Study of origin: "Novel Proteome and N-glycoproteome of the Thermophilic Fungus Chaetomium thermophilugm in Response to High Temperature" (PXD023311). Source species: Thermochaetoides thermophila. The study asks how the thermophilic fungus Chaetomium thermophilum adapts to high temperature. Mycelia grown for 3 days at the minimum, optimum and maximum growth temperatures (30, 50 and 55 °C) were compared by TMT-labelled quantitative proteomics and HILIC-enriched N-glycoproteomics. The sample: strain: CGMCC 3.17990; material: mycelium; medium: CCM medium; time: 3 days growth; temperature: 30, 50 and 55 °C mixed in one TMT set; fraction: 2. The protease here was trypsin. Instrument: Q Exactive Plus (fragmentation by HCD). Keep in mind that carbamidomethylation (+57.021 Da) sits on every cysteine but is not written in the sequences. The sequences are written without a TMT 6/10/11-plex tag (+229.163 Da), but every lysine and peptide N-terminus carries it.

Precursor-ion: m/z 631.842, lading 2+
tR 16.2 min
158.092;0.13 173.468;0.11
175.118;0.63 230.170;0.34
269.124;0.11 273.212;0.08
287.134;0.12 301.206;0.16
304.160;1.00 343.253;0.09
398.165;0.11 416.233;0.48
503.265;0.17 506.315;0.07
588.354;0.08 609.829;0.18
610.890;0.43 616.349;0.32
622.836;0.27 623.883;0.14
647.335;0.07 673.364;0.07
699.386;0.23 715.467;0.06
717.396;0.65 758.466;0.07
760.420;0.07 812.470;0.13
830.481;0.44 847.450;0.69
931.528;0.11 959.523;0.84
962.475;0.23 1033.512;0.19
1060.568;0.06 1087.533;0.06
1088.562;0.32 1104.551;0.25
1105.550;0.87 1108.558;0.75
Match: ADSLTLEER
Conf.: confident
Lower-ranked matches: n/a
PTMs: only the fixed ones
Chemical formula: C50[13C]4H92N13[15N]O20
Calculated monoisotopic mass: 1261.6717 Da
Explained intensity: 68%
Cleavages seen: 8 of 8
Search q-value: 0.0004
Organism: Chaetomium thermophilum
Order not shown by the fragments: none
Annotation: {"175.12": "y1", "304.16": "y2", "647.34": "y5", "760.42": "y6", "847.45": "y7", "962.48": "y8", "301.21": "b1", "416.23": "b2", "503.27": "b3", "616.35": "b4", "717.40": "b5", "830.48": "b6", "959.52": "b7", "1088.56": "b8", "158.09": "y1-NH3", "287.13": "y2-NH3", "699.39": "b5-H2O", "812.47": "b6-H2O", "273.21": "a1", "588.35": "a4", "931.53": "a7", "1060.57": "a8", "622.84": "prec-H2O^2", "230.17": "cleaved tag"}